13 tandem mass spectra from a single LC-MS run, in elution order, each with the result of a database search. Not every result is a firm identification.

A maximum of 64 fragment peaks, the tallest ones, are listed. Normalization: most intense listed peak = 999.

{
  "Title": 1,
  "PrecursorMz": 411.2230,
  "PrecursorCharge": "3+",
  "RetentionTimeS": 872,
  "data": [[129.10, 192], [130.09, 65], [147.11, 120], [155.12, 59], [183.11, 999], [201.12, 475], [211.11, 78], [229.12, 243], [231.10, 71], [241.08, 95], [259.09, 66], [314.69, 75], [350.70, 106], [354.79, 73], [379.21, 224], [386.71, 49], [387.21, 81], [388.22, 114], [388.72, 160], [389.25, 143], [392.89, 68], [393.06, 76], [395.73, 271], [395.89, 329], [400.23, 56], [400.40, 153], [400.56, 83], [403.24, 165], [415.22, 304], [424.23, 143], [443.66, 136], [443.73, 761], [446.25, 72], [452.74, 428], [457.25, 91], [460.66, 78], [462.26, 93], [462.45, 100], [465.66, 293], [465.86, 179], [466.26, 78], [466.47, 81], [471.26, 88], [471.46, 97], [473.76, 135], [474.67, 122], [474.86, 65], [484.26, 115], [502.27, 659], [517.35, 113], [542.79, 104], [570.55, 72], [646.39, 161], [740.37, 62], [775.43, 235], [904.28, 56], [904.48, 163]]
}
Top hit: EVVEEEKK[+114.0429]K, high, 90% or EVVEEEK[+114.0429]KK, very low, 5%
Same sequence; the site is what is uncertain.
Mods: a diglycine remnant of ubiquitin on K8
Source protein: Myosin-binding protein C, fast-type (Mybpc2, Q5XKE0)
Precursor neutral mass: 1230.647 Da
Order not fixed by the main ion series: E1-V2
Peak identities under the best match: 129.10 -> y(1)-18 | 130.09 -> y(1)-17 | 147.11 -> y(1) | 201.12 -> a(2) | 211.11 -> b(2)-18 | 229.12 -> b(2) | 231.10 -> internal EE-28 | 241.08 -> internal EE-18 | 259.09 -> internal EE | 314.69 -> y(4)-18(2+) | 379.21 -> y(5)-18(2+) | 388.22 -> y(5)(2+) | 389.25 -> y(2) | 443.73 -> y(6)-18(2+) | 452.74 -> y(6)(2+) | 502.27 -> y(7)(2+) | 517.35 -> y(3) | 646.39 -> y(4) | 775.43 -> y(5) | 904.48 -> y(6)

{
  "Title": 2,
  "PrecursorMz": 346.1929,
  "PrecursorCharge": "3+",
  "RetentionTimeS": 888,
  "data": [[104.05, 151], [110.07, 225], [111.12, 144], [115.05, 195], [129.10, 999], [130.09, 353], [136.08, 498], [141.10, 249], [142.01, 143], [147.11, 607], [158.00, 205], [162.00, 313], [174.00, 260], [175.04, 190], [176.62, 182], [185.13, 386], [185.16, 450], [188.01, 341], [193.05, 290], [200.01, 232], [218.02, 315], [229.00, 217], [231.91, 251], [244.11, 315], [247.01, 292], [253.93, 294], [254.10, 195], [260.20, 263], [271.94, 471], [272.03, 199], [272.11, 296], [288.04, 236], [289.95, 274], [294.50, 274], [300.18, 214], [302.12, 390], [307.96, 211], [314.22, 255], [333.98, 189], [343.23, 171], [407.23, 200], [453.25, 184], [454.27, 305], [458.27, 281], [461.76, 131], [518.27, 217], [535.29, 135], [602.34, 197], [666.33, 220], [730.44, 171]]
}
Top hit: K[+114.0429]KMQM[+15.9949]LK, moderate, 80% or KK[+114.0429]MQM[+15.9949]LK, very low, 20%
Same sequence; the site is what is uncertain.
Precursor neutral mass: 1035.557 Da
Peak identities under the best match: 104.05 -> immonium M | 129.10 -> y(1)-18 | 130.09 -> y(1)-17 | 147.11 -> y(1) | 260.20 -> y(2) | 343.23 -> y(3)-64 | 407.23 -> y(3) | 518.27 -> y(4)-17 | 535.29 -> y(4) | 602.34 -> y(5)-64 | 666.33 -> y(5)

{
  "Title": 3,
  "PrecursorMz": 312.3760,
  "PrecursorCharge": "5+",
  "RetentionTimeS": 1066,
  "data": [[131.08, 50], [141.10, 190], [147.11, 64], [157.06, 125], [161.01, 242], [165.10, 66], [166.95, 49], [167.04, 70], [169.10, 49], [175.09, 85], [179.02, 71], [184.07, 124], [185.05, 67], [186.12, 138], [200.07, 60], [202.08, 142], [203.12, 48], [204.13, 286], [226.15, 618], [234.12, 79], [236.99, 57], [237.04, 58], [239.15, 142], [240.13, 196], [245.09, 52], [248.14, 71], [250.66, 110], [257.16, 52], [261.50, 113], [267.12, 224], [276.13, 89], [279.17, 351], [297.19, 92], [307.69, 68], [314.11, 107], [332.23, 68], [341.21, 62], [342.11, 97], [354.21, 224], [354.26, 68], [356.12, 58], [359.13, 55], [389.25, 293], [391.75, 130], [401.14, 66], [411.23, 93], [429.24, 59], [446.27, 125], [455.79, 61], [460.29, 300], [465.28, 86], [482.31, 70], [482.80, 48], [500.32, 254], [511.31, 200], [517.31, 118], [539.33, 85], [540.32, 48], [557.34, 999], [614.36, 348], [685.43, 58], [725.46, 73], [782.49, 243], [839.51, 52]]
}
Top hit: SNNFQKPKPAK[+114.0429]GK, high, 90%
Mods: a diglycine remnant of ubiquitin on K11
Precursor neutral mass: 1556.844 Da
Order not fixed by the main ion series: S1-N2, N3-K6, P7-K8
Peak identities: 147.11 -> y(1) | 184.07 -> b(2)-18 | 185.05 -> b(2)-17 | 186.12 -> y(2)-18 | 202.08 -> b(2) | 204.13 -> y(2) | 307.69 -> y(5)(2+) | 429.24 -> y(3)-17 | 446.27 -> y(3) | 517.31 -> y(4) | 614.36 -> y(5) | 839.51 -> y(7)

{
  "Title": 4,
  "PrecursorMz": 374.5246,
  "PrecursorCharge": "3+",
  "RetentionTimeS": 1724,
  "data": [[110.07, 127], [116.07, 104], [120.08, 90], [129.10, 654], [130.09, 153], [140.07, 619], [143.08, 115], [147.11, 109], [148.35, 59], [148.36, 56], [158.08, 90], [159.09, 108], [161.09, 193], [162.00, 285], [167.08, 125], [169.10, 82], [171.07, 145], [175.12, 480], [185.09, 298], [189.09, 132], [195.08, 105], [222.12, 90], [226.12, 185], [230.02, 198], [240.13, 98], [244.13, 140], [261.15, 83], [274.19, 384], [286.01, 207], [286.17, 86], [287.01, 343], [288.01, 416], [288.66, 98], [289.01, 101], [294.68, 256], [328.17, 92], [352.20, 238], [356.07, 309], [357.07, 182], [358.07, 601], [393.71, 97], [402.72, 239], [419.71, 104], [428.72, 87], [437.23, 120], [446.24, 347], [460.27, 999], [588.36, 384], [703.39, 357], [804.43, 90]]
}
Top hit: ETSTDKWVR, very high, 99%
Mods: none
Source protein: Titin (Ttn, A2ASS6)
Precursor neutral mass: 1120.552 Da
Order not fixed by the main ion series: E1-T2
Peak identities: 159.09 -> immonium W | 175.12 -> y(1) | 222.12 -> y(3)-17(2+) | 274.19 -> y(2) | 286.17 -> y(4)-17(2+) | 294.68 -> y(4)(2+) | 352.20 -> y(5)(2+) | 393.71 -> y(6)-18(2+) | 402.72 -> y(6)(2+) | 437.23 -> y(7)-18(2+) | 446.24 -> y(7)(2+) | 460.27 -> y(3) | 588.36 -> y(4) | 703.39 -> y(5) | 804.43 -> y(6)

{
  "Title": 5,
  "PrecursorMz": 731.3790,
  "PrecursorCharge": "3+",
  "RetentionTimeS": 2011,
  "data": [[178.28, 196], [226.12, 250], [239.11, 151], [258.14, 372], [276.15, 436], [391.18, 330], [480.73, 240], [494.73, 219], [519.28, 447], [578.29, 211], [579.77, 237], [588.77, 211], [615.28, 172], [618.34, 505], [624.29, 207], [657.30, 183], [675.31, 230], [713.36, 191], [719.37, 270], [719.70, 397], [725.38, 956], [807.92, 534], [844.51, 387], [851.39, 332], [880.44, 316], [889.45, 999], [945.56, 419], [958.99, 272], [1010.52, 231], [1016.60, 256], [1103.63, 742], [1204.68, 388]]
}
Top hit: ATNKYGTDHTSATLIVKDEK, very high, 99%
Mods: none
Source protein: Titin (Ttn, A2ASS6)
Precursor neutral mass: 2191.115 Da
Order not fixed by the main ion series: A1-T2, N3-K4, G6-D8, E19-K20
Peak identities: 239.11 -> internal HT | 258.14 -> y(2)-18 | 276.15 -> y(2) | 391.18 -> y(3) | 494.73 -> b(9)(2+) | 519.28 -> y(4) | 578.29 -> b(5) | 579.77 -> b(11)-18(2+) | 588.77 -> b(11)(2+) | 615.28 -> b(12)-18(2+) | 618.34 -> y(5) | 624.29 -> b(12)(2+) | 725.38 -> precursor-18(3+) | 807.92 -> y(15)(2+) | 844.51 -> y(7) | 851.39 -> b(8) | 880.44 -> y(16)-18(2+) | 889.45 -> y(16)(2+) | 945.56 -> y(8) | 958.99 -> b(18)(2+) | 1010.52 -> y(18)(2+) | 1016.60 -> y(9) | 1103.63 -> y(10) | 1204.68 -> y(11)

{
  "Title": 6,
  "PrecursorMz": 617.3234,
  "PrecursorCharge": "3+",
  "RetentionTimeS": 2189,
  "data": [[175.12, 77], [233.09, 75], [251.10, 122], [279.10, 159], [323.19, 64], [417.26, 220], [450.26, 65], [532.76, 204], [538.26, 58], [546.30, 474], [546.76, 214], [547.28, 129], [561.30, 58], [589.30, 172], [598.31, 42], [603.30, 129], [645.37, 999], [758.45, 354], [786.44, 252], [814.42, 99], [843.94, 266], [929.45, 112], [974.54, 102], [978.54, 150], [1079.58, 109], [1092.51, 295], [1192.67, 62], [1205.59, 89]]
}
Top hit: YDGGHKLTGYIVEK[+114.0429]R, very high, 99%
Mods: a diglycine remnant of ubiquitin on K14
Source protein: Titin (Ttn, A2ASS6)
Precursor neutral mass: 1848.948 Da
Order not fixed by the main ion series: G3-K6
Peak identities: 175.12 -> y(1) | 251.10 -> a(2) | 279.10 -> b(2) | 323.19 -> y(4)(2+) | 417.26 -> y(2) | 546.30 -> y(3) | 546.76 -> b(10)(2+) | 603.30 -> b(11)(2+) | 645.37 -> y(4) | 758.45 -> y(5) | 786.44 -> y(13)(2+) | 843.94 -> y(14)(2+) | 929.45 -> b(9) | 978.54 -> y(7) | 1079.58 -> y(8) | 1092.51 -> b(10) | 1192.67 -> y(9) | 1205.59 -> b(11)

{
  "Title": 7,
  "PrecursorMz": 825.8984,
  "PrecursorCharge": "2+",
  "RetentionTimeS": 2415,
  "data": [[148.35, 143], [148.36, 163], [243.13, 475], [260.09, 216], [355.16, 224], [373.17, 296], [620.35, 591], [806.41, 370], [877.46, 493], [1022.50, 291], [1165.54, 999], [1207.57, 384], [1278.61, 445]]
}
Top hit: DGSLIC[+57.0215]QAGEPGKYR, high, 90%
Mods: carbamidomethylation on C6
Source protein: Myomesin 2 (Myom2, Q14BI5)
Precursor neutral mass: 1649.782 Da
Order not fixed by the main ion series: D1-S3, C6-Q7, G9-E10, P11-R15
Peak identities: 260.09 -> b(3) | 355.16 -> b(4)-18 | 373.17 -> b(4) | 620.35 -> y(5) | 806.41 -> y(7) | 877.46 -> y(8) | 1165.54 -> y(10) | 1278.61 -> y(11)

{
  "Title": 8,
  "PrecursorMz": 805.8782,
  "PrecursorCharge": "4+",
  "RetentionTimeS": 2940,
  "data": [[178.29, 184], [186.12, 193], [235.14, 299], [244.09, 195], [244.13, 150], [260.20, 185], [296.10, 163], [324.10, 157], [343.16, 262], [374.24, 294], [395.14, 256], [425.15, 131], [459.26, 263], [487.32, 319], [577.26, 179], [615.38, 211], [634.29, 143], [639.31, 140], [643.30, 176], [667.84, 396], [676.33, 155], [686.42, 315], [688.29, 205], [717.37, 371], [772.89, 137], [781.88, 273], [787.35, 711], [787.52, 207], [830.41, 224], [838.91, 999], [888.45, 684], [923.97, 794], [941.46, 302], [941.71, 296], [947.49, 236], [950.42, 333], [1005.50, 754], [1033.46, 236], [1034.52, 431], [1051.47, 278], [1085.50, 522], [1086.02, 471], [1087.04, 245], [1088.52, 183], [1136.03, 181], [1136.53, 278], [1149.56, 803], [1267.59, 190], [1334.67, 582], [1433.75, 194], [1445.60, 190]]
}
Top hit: VDKGDSGQYTC[+57.0215]YAVNEVGKDSC[+57.0215]TAQLNIK, very high, 99%
Mods: carbamidomethylation on C11 and carbamidomethylation on C22
Source protein: Titin (Ttn, A2ASS6)
Precursor neutral mass: 3219.484 Da
Order not fixed by the main ion series: V1-Q8, G18-K19, C22-T23, I28-K29
Peak identities: 186.12 -> internal KG | 244.09 -> internal NE | 244.13 -> internal DK | 260.20 -> y(2) | 296.10 -> internal C[+57.0215]Y-28 | 324.10 -> internal C[+57.0215]Y | 343.16 -> internal VNE | 374.24 -> y(3) | 395.14 -> internal C[+57.0215]YA | 425.15 -> internal YTC[+57.0215] | 487.32 -> y(4) | 615.38 -> y(5) | 667.84 -> y(12)(2+) | 686.42 -> y(6) | 717.37 -> y(13)(2+) | 772.89 -> y(14)-18(2+) | 781.88 -> y(14)(2+) | 787.35 -> b(8) | 830.41 -> y(15)-17(2+) | 838.91 -> y(15)(2+) | 888.45 -> y(16)(2+) | 923.97 -> y(17)(2+) | 947.49 -> y(8) | 950.42 -> b(9) | 1005.50 -> y(18)(2+) | 1033.46 -> b(10)-18 | 1034.52 -> y(9) | 1051.47 -> b(10) | 1085.50 -> y(19)(2+) | 1136.03 -> y(20)(2+) | 1136.53 -> y(20)(2+) 13C | 1149.56 -> y(10) | 1334.67 -> y(12) | 1433.75 -> y(13) | 1445.60 -> b(13)

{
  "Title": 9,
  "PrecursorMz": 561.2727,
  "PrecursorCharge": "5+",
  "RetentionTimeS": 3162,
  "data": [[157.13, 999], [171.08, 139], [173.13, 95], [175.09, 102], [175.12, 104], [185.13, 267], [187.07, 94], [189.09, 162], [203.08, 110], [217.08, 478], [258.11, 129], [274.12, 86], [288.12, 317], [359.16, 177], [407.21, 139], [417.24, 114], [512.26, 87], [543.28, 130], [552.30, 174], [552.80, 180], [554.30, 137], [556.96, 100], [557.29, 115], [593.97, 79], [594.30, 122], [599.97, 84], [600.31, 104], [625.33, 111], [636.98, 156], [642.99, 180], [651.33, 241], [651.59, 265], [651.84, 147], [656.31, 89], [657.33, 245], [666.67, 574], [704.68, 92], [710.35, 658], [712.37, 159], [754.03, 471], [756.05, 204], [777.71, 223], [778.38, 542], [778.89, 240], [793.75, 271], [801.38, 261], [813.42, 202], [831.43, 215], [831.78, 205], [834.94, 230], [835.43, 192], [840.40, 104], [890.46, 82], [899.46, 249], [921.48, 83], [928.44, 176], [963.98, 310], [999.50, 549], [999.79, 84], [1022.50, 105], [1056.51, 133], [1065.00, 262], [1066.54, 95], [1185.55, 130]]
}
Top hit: AITDAAMMAEELK[+114.0429]KEQDTSAHLER, high, 95%
Mods: a diglycine remnant of ubiquitin on K13
Precursor neutral mass: 2801.327 Da
Order not fixed by the main ion series: A1-I2, T3-D4, L12-K13, L22-E23
Peak identities: 157.13 -> a(2) | 171.08 -> internal TS-18 | 175.09 -> internal AM-28 | 175.12 -> y(1) | 185.13 -> b(2) | 187.07 -> internal DA | 189.09 -> internal TS | 203.08 -> internal AM | 217.08 -> internal TD | 258.11 -> internal EQ | 274.12 -> internal AAM | 288.12 -> internal TDA | 359.16 -> internal TDAA | 407.21 -> y(7)(2+) | 417.24 -> y(3) | 543.28 -> b(6) | 554.30 -> y(4) | 556.96 -> y(13)(3+) | 557.29 -> y(13)(3+) 13C | 599.97 -> y(14)(3+) | 600.31 -> y(14)(3+) 13C | 625.33 -> y(5) | 642.99 -> y(15)(3+) | 656.31 -> b(7)-18 | 657.33 -> y(11)(2+) | 666.67 -> y(16)(3+) | 710.35 -> y(17)(3+) | 712.37 -> y(6) | 754.03 -> y(18)(3+) | 777.71 -> y(19)(3+) | 801.38 -> y(20)(3+) | 813.42 -> y(7) | 834.94 -> y(13)(2+) | 890.46 -> y(14)-18(2+) | 899.46 -> y(14)(2+) | 928.44 -> y(8) | 963.98 -> y(15)(2+) | 999.50 -> y(16)(2+) | 1056.51 -> y(9) | 1065.00 -> y(17)(2+) | 1185.55 -> y(10)

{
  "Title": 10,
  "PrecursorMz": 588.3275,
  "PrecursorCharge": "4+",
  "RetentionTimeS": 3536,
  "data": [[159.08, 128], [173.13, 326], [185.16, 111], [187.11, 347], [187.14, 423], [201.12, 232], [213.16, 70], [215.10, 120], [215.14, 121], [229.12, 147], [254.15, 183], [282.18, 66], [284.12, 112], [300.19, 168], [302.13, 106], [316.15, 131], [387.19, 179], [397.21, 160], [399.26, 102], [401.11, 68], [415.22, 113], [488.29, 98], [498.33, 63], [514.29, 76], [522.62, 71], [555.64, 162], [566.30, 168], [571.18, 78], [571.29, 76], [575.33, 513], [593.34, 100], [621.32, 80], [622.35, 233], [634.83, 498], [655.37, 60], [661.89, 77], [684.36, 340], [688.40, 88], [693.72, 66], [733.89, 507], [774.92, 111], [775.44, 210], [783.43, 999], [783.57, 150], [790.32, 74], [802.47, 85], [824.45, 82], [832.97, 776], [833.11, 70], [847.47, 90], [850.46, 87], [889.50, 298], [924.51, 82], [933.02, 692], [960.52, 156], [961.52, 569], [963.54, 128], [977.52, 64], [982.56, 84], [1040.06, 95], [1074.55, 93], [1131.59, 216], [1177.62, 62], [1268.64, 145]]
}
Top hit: ASIDVSLVVVVHGGGASNISANRK, very high, 99%
Mods: none
Source protein: Isoaspartyl peptidase/L-asparaginase (Asrgl1, Q8C0M9)
Precursor neutral mass: 2349.281 Da
Order not fixed by the main ion series: A1-S2, A21-K24
Peak identities: 159.08 -> b(2) | 173.13 -> internal SI-28 | 185.16 -> internal LV-28 | 187.11 -> internal VS | 201.12 -> internal SI | 213.16 -> internal LV | 215.10 -> internal DV | 229.12 -> internal ID | 254.15 -> b(3)-18 | 282.18 -> internal VSL-18 | 284.12 -> internal DVS-18 | 300.19 -> internal VSL | 302.13 -> internal DVS | 316.15 -> internal SID | 387.19 -> b(4) | 399.26 -> internal VSLV | 415.22 -> internal SIDV | 488.29 -> y(4) | 522.62 -> y(16)(3+) | 555.64 -> y(17)(3+) | 566.30 -> y(12)(2+) | 575.33 -> y(5) | 593.34 -> y(18)(3+) | 622.35 -> y(19)(3+) | 634.83 -> y(13)(2+) | 655.37 -> y(20)(3+) | 684.36 -> y(14)(2+) | 688.40 -> y(6) | 693.72 -> y(21)(3+) | 733.89 -> y(15)(2+) | 774.92 -> b(17)(2+) | 783.43 -> y(16)(2+) | 802.47 -> y(7) | 824.45 -> y(17)-17(2+) | 832.97 -> y(17)(2+) | 889.50 -> y(8) | 924.51 -> y(19)-17(2+) | 933.02 -> y(19)(2+) | 960.52 -> y(9) | 982.56 -> y(20)(2+) | 1040.06 -> y(21)(2+) | 1074.55 -> y(11) | 1131.59 -> y(12) | 1268.64 -> y(13)

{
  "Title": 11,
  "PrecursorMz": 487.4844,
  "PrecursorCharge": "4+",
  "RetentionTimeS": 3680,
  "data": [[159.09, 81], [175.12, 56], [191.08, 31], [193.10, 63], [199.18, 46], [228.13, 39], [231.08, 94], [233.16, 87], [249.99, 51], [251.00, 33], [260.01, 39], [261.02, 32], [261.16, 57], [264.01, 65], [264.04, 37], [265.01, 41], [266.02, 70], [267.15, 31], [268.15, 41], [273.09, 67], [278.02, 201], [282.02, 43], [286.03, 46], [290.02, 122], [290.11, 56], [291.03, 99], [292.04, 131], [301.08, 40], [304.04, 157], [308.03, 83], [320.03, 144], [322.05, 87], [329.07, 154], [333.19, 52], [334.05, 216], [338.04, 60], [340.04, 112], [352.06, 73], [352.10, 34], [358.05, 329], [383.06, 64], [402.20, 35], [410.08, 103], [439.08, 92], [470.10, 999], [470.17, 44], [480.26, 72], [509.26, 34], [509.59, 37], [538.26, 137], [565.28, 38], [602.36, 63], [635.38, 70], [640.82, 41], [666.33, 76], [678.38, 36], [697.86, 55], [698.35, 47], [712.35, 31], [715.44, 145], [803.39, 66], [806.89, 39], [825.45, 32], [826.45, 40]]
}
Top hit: NGYSMNHQVIHWFWK, high, 90%
Mods: none
Source protein: E3 ubiquitin-protein ligase NEDD4 (Nedd4, P46935)
Precursor neutral mass: 1945.908 Da
Order not fixed by the main ion series: N1-Y3, N6-I10, W14-K15
Peak identities: 159.09 -> immonium W | 333.19 -> y(2) | 402.20 -> y(5)(2+) | 480.26 -> y(3) | 509.26 -> y(11)(3+) | 509.59 -> y(11)(3+) 13C | 538.26 -> y(12)(3+) | 666.33 -> y(4) | 697.86 -> y(10)(2+) | 803.39 -> y(5) | 806.89 -> y(12)(2+)

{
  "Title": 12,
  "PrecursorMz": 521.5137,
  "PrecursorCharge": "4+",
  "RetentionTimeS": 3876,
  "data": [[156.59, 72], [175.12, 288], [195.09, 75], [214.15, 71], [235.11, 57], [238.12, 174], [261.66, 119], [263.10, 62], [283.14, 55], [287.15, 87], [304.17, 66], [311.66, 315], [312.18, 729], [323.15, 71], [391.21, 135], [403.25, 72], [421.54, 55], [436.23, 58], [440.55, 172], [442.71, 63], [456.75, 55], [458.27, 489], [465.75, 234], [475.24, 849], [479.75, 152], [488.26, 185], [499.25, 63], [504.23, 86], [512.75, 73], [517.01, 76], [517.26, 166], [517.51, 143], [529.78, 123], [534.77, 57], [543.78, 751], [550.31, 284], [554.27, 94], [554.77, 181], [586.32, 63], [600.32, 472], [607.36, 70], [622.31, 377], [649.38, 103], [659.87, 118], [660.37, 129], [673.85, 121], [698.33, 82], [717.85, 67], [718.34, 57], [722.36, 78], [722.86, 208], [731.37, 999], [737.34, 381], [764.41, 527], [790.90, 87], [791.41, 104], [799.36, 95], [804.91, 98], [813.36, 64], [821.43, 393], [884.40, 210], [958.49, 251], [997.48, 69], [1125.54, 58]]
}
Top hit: FRVFVDGHQLFDFYHR, very high, 99%
Mods: none
Source protein: Galectin-related protein (Lgalsl, Q8VED9)
Precursor neutral mass: 2082.026 Da
Order not fixed by the main ion series: F1-R2
Peak identities: 156.59 -> y(2)(2+) | 175.12 -> y(1) | 195.09 -> internal GH | 235.11 -> internal FD-28 | 238.12 -> y(3)(2+) | 263.10 -> internal FD | 287.15 -> b(2)-17 | 304.17 -> b(2) | 311.66 -> y(4)(2+) | 312.18 -> y(2) | 323.15 -> internal GHQ | 403.25 -> b(3) | 421.54 -> y(9)(3+) | 436.23 -> internal GHQL | 440.55 -> y(10)(3+) | 442.71 -> y(6)(2+) | 475.24 -> y(3) | 479.75 -> b(8)(2+) | 499.25 -> y(7)(2+) | 517.01 -> precursor-18(4+) | 517.26 -> precursor-17(4+) | 517.51 -> precursor-17(4+) 13C | 534.77 -> b(9)-18(2+) | 543.78 -> b(9)(2+) | 550.31 -> b(4) | 554.27 -> y(8)-18(2+) | 554.77 -> y(8)-17(2+) | 600.32 -> b(10)(2+) | 622.31 -> y(4) | 649.38 -> b(5) | 673.85 -> b(11)(2+) | 722.36 -> b(12)-18(2+) | 722.86 -> b(12)-17(2+) | 731.37 -> b(12)(2+) | 737.34 -> y(5) | 764.41 -> b(6) | 804.91 -> b(13)(2+) | 821.43 -> b(7) | 884.40 -> y(6) | 958.49 -> b(8) | 997.48 -> y(7) | 1125.54 -> y(8)

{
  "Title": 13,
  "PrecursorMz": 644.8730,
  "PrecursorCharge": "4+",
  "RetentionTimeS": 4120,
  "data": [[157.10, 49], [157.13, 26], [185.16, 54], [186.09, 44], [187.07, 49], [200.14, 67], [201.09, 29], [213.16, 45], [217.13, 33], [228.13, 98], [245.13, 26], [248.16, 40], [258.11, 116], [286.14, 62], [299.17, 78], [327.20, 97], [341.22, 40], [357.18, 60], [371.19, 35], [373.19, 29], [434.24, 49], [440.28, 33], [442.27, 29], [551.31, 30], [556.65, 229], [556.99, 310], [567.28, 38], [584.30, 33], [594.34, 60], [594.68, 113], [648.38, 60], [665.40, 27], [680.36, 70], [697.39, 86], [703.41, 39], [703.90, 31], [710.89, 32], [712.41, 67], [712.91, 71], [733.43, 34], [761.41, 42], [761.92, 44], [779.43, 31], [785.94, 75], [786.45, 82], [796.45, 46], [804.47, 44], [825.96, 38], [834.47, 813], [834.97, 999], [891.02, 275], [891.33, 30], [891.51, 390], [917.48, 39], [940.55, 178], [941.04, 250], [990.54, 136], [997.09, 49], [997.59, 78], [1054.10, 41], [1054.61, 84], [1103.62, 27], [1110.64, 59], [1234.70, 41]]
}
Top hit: VGEALNLVIPFQGKPRPQVVWTK, very high, 99%
Mods: none
Source protein: Myosin-binding protein C, fast-type (Mybpc2, Q5XKE0)
Precursor neutral mass: 2575.463 Da
Order not fixed by the main ion series: V1-G2, G13-K14, P15-V20, T22-K23
Peak identities: 157.10 -> b(2) | 185.16 -> internal LV-28 | 186.09 -> internal QG | 187.07 -> internal GE | 200.14 -> internal LN-28 | 201.09 -> internal EA | 213.16 -> internal LV | 217.13 -> internal PF-28 | 228.13 -> internal LN | 245.13 -> internal PF | 248.16 -> y(2) | 258.11 -> internal GEA | 286.14 -> b(3) | 299.17 -> internal ALN | 327.20 -> internal NLV | 341.22 -> internal LNL | 357.18 -> b(4) | 371.19 -> internal GEAL | 373.19 -> internal PFQ | 434.24 -> y(3) | 440.28 -> internal LNLV | 556.65 -> y(14)(3+) | 556.99 -> y(14)(3+) 13C | 567.28 -> b(6)-17 | 584.30 -> b(6) | 594.34 -> y(15)(3+) | 594.68 -> y(15)(3+) 13C | 648.38 -> y(11)(2+) | 680.36 -> b(7)-17 | 697.39 -> b(7) | 703.41 -> y(12)-18(2+) | 703.90 -> y(12)-17(2+) | 712.41 -> y(12)(2+) | 712.91 -> y(12)(2+) 13C | 779.43 -> b(8)-17 | 785.94 -> y(13)(2+) | 786.45 -> y(13)(2+) 13C | 796.45 -> b(8) | 825.96 -> y(14)-17(2+) | 834.47 -> y(14)(2+) | 891.02 -> y(15)(2+) | 940.55 -> y(16)(2+) | 941.04 -> y(16)(2+) 13C | 997.09 -> y(17)(2+) | 997.59 -> y(17)(2+) 13C | 1054.10 -> y(18)(2+) | 1110.64 -> y(9)

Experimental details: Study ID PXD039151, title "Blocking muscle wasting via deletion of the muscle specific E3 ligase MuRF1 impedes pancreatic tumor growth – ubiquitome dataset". The material is from Mus musculus. Conditions of this sample: material: tibialis anterior muscle (pooled); extract: diGly (K-ε-GG) ubiquitin remnant peptide enrichment. Proteins were subjected to digestion with trypsin. The mass spectrometer used was Orbitrap Fusion Lumos, with HCD as the fragmentation method.